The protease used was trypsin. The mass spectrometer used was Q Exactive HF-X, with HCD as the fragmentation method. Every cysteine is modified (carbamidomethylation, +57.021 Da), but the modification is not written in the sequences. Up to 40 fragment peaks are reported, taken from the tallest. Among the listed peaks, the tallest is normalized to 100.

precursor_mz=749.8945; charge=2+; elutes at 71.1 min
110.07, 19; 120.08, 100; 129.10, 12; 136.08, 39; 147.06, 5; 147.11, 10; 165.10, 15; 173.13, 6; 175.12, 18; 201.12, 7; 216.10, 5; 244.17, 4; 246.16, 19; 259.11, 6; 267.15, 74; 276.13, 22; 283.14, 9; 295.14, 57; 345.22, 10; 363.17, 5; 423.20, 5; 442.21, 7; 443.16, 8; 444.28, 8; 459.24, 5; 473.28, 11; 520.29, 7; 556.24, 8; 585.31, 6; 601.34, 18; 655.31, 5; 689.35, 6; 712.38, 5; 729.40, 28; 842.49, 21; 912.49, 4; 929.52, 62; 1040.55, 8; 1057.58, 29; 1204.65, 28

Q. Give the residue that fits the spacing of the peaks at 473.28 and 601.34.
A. Gap of 128.06 observed, consistent with residue mass 128.06 for glutamine (Q).

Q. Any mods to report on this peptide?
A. None to report.

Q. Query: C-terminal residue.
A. Arginine [R].

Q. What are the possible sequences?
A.
  FFFQSLQQQVAR (99%)

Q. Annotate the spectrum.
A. 120.08 Imm-F | 173.13 SL-CO internal | 175.12 y1 | 201.12 SL internal | 216.10 QS internal | 246.16 y2 | 267.15 a2 | 276.13 FQ internal | 295.14 b2 | 345.22 y3 | 363.17 FQS internal | 423.20 FFQ internal | 442.21 b3 | 473.28 y4 | 520.29 y9-H2O 2+ | 601.34 y5 | 712.38 y6-NH3 | 729.40 y6 | 842.49 y7 | 912.49 y8-NH3 | 929.52 y8 | 1040.55 y9-NH3 | 1057.58 y9 | 1204.65 y10

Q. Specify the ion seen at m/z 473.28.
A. The annotation at m/z 473.28 is y4, which stands for the last 4 residues (QVAR), charge 1+.

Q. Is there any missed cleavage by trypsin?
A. The peptide contains none.

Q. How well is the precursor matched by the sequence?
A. The theoretical value, m/z 749.8937, yields a relative error of +1.1 ppm.

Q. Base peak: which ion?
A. The peak at m/z 120.08 belongs to Imm-F, i.e. the immonium ion of phenylalanine.